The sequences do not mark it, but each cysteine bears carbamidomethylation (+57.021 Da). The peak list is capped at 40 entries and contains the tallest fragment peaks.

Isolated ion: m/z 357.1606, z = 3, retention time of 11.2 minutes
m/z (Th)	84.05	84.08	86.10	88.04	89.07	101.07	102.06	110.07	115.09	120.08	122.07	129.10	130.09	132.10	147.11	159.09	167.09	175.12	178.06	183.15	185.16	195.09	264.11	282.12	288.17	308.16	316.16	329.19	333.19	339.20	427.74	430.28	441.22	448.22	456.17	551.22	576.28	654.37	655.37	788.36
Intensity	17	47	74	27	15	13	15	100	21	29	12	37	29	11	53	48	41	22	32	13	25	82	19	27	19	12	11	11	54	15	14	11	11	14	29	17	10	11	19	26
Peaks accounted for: 147.11 is y1, 333.19 is y2, 448.22 is y3, 576.28 is y5, 788.36 is y7, 282.12 is b3, 551.22 is b6, 129.10 is y1-H2O, 130.09 is y1-NH3, 316.16 is y2-NH3, 264.11 is b3-H2O, 456.17 is int(PDGAD), 84.08 is imm K-NH3, 88.04 is imm D, 110.07 is imm H, 159.09 is imm W
Possible identities:
* SGHPDGADWK - very strong, 99%
Modified residues: none; Formula: C46H64N14O16; Theoretical neutral mass: 1068.4625 Da; Bond coverage: 6 of 9; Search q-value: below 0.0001; Precursor neutral mass: 1068.460 Da; Order not fixed by the main ion series: S1-H3, P4-D5

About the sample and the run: Proteins were proteolysed with trypsin. The fragments were produced by HCD.